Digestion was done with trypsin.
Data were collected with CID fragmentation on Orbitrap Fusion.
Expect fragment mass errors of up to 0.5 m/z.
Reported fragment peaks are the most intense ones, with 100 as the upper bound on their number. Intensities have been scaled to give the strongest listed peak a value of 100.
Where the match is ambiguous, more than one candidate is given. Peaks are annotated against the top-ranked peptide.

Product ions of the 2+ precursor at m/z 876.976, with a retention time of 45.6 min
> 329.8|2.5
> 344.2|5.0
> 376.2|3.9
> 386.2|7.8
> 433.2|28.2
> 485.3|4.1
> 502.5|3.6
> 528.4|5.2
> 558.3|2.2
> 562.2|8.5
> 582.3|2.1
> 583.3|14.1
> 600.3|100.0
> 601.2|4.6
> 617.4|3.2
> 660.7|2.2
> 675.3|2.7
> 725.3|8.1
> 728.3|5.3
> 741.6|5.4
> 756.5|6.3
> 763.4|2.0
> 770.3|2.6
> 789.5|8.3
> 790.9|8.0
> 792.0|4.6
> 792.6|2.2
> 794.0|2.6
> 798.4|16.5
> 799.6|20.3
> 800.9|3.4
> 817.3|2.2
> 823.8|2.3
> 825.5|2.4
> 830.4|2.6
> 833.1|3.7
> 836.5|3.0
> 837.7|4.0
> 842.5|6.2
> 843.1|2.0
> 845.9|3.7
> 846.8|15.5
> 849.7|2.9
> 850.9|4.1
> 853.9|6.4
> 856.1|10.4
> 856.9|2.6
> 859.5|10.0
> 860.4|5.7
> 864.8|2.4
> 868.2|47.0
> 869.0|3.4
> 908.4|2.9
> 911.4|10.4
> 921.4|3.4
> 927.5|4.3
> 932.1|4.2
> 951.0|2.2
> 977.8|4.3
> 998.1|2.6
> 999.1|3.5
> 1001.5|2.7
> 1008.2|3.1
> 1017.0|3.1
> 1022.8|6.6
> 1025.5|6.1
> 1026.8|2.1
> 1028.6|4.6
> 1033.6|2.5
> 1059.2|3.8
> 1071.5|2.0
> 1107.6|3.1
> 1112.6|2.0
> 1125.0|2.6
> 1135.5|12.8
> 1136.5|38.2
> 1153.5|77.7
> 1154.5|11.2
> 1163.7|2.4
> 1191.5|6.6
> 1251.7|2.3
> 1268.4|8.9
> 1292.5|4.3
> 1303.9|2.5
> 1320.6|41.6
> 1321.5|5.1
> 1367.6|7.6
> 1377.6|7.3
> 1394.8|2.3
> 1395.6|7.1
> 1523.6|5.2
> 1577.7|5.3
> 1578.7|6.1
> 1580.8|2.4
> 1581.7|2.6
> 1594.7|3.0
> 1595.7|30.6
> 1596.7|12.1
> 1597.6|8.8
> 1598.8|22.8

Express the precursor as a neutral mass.
1751.937 Da, the result of (m/z minus 1.00728) times 2.

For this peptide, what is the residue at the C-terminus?
K, lysine.

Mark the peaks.
600.3 is b3, 1153.5 is y7, 868.2 is p-H2O++, 1320.6 is b8, 1136.5 is y7-NH3, 433.2 is y2, 583.3 is b3-NH3, 1135.5 is y7-H2O, 1154.5 is y7 isotope, 911.4 is y5, 1268.4 is y8, 562.2 is y3, 725.3 is y4, 386.2 is b1, 1367.6 is y9, 1377.6 is b9, 1191.5 is b7, 842.5 is b5, 1025.5 is y6, 728.3 is b4, 1321.5 is b8 isotope, 601.2 is b3 isotope, 1028.6 is b6, 1292.5 is a8, 485.3 is b2, 376.2 is y1, 582.3 is b3-H2O

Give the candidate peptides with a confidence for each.
[+229.1629]-RVDQNWYEGK[+229.1629] [0.99]

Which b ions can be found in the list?
b1, b2, b3, b4, b5, b6, b7, b8 and b9.

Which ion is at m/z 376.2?
The identity of the m/z 376.2 peak is y1: the last residue (K), charge 1+.

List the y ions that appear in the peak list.
y1, y2, y3, y4, y5, y6, y7, y8 and y9.